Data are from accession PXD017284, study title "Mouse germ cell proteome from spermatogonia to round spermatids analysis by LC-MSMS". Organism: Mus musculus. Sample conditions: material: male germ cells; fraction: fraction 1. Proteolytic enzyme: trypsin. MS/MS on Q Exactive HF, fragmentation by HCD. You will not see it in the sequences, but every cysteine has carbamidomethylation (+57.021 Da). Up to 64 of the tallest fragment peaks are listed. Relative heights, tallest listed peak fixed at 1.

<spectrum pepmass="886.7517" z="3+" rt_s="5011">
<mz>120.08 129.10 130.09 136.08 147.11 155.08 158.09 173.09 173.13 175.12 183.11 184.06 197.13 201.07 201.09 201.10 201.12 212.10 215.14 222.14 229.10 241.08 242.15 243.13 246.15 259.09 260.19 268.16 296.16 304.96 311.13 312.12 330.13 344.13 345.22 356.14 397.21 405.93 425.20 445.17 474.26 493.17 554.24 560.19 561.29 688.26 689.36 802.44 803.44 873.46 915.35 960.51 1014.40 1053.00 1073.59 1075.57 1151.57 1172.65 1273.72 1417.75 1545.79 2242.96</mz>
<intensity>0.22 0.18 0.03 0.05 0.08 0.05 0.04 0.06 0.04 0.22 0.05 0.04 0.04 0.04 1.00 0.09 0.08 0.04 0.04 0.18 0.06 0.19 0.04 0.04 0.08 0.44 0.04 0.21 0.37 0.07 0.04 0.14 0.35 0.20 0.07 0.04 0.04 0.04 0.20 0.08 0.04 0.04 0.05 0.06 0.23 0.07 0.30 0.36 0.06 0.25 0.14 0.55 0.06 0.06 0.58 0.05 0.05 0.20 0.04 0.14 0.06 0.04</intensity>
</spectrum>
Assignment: [Gln->pyro-Glu]-QLAEEPMDTDQGSTVLSAIQSEVAR
Estimated confidence: very high, 99%
Formula: C110H180N30O44S
Precursor mass error: -5.9 ppm
Intensity explained: 81%
Bonds covered: 17 of 24
Protein's organism: Mus musculus
Precursor neutral mass: 2657.233 Da
Matched peaks: 158.09: y1-NH3 | 173.09: int. AE-CO | 173.13: int. TV-CO | 175.12: y1 | 183.11: int. TV-H2O | 197.13: a2 | 201.09: int. AE | 201.10: int. PM-CO | 201.12: int. TV | 229.10: int. PM | 241.08: int. EE-H2O | 242.15: int. IQ | 246.15: y2 | 259.09: int. EE | 268.16: a3 | 296.16: b3 | 312.12: int. AEE-H2O | 330.13: int. AEE | 344.13: int. PMD | 345.22: y3 | 356.14: int. EEP | 397.21: a4 | 425.20: b4 | 445.17: int. PMDT | 474.26: y4 | 554.24: b5 | 561.29: y5 | 688.26: int. PMDTDQ | 689.36: y6 | 802.44: y7 | 873.46: y8 | 960.51: y9 | 1053.00: y20^2 | 1073.59: y10 | 1172.65: y11 | 1273.72: y12 | 1417.75: y14 | 1545.79: y15